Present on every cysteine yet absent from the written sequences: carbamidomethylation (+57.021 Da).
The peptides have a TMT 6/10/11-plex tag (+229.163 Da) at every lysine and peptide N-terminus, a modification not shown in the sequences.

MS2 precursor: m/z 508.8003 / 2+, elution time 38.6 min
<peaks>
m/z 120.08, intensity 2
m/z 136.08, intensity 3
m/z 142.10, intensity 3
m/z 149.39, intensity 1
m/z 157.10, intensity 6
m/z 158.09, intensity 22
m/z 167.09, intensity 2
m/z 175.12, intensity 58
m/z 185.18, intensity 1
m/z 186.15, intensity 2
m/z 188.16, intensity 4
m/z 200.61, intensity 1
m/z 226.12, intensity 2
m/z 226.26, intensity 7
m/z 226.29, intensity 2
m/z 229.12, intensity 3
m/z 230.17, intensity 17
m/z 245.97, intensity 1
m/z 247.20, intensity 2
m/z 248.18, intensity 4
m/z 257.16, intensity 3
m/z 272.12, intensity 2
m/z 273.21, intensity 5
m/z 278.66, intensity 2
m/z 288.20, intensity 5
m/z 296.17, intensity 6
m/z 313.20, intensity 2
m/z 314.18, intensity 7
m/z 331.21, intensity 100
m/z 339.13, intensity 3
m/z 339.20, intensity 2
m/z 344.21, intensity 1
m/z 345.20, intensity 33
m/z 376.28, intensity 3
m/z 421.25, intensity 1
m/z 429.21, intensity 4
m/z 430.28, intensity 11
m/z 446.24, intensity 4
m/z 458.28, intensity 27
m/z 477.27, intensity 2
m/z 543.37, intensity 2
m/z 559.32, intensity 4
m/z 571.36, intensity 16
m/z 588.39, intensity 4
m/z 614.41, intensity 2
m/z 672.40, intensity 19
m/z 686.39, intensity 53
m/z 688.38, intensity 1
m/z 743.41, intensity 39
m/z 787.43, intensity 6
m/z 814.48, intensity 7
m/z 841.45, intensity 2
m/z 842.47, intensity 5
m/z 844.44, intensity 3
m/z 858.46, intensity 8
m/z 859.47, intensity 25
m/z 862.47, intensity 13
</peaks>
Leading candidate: DILDGVR
Confidence: near certain, 99%
Modifications: only the fixed ones; Elemental formula: C41[13C]4H78N11[15N]O14; Share of listed intensity explained: 74%; From protein: BRCA1-A complex subunit RAP80 (UIMC1, Q96RL1); Location: 468-474; Neutral mass: 1015.586 Da; Order taken from the database: none
Assigned peaks:
<peaks>
m/z 120.08, intensity 2, assignment none
m/z 136.08, intensity 3, assignment none
m/z 142.10, intensity 3, assignment none
m/z 149.39, intensity 1, assignment none
m/z 157.10, intensity 6, assignment int. GV
m/z 158.09, intensity 22, assignment y1-NH3
m/z 167.09, intensity 2, assignment none
m/z 175.12, intensity 58, assignment y1
m/z 185.18, intensity 1, assignment none
m/z 186.15, intensity 2, assignment none
m/z 188.16, intensity 4, assignment none
m/z 200.61, intensity 1, assignment none
m/z 226.12, intensity 2, assignment none
m/z 226.26, intensity 7, assignment none
m/z 226.29, intensity 2, assignment none
m/z 229.12, intensity 3, assignment int. LD
m/z 230.17, intensity 17, assignment tag ion
m/z 245.97, intensity 1, assignment none
m/z 247.20, intensity 2, assignment none
m/z 248.18, intensity 4, assignment none
m/z 257.16, intensity 3, assignment y2-NH3
m/z 272.12, intensity 2, assignment int. DGV
m/z 273.21, intensity 5, assignment none
m/z 278.66, intensity 2, assignment none
m/z 288.20, intensity 5, assignment none
m/z 296.17, intensity 6, assignment none
m/z 313.20, intensity 2, assignment y3-H2O
m/z 314.18, intensity 7, assignment y3-NH3
m/z 331.21, intensity 100, assignment y3
m/z 339.13, intensity 3, assignment none
m/z 339.20, intensity 2, assignment none
m/z 344.21, intensity 1, assignment none
m/z 345.20, intensity 33, assignment b1
m/z 376.28, intensity 3, assignment none
m/z 421.25, intensity 1, assignment none
m/z 429.21, intensity 4, assignment y4-NH3
m/z 430.28, intensity 11, assignment a2
m/z 446.24, intensity 4, assignment y4
m/z 458.28, intensity 27, assignment b2
m/z 477.27, intensity 2, assignment none
m/z 543.37, intensity 2, assignment a3
m/z 559.32, intensity 4, assignment y5
m/z 571.36, intensity 16, assignment b3
m/z 588.39, intensity 4, assignment none
m/z 614.41, intensity 2, assignment none
m/z 672.40, intensity 19, assignment y6
m/z 686.39, intensity 53, assignment b4
m/z 688.38, intensity 1, assignment none
m/z 743.41, intensity 39, assignment b5
m/z 787.43, intensity 6, assignment none
m/z 814.48, intensity 7, assignment none
m/z 841.45, intensity 2, assignment none
m/z 842.47, intensity 5, assignment none
m/z 844.44, intensity 3, assignment none
m/z 858.46, intensity 8, assignment none
m/z 859.47, intensity 25, assignment none
m/z 862.47, intensity 13, assignment none
</peaks>

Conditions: The sample was sourced from Homo sapiens. Conditions of this sample: strain: SaOS-2; material: osteosarcoma cells; tmt mix: MST4 overexpression and empty vector control, three replicates each. enzyme=trypsin. Instrument = Orbitrap Fusion; fragmentation = HCD.